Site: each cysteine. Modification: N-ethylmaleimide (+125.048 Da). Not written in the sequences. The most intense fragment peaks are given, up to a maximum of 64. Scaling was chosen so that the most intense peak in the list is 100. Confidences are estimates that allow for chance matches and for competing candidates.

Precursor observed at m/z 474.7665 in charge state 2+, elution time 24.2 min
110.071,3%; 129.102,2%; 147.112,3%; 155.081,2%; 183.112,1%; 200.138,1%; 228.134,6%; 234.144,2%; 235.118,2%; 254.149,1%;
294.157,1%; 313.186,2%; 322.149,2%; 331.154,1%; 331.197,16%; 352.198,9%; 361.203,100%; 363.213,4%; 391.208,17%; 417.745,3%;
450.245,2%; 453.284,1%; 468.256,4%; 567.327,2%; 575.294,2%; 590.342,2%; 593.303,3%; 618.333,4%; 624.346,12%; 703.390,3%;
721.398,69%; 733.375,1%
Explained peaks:
y1 147.112
y2 234.144
y3 331.197
y4 468.256
y5 567.327
y6 624.346
y7 721.398
y7^2 361.203
y8^2 417.745
b3 228.134
b7 618.333
y1-18 129.102
y3-18 313.186
y4-18 450.245
y7-18 703.390
y7-18^2 352.198
a3 200.138
a7 590.342
internal-PG 155.081
internal-HP 235.118
internal-PGV 254.149
internal-GVH 294.157
internal-HPS 322.149
internal-PGVH 391.208
internal-PGVHPS 575.294
immonium H 110.071
Leading candidate: GGLPGVHPSK - 99%
Modified residues: none | Formula: C42H69N13O12 | Mass error: -0.4 ppm | Cleavages seen: 8 of 9 | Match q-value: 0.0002 | Residues whose order the peaks leave open: none

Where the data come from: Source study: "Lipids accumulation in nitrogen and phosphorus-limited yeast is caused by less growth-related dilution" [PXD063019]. The study covers Yarrowia lipolytica and Rhodotorula toruloides. Experimental condition: strain: IFO0880; material: cells; method: label-free data-dependent acquisition, Orbitrap Fusion Lumos. The digesting enzyme was trypsin. The experiment used HCD for fragmentation.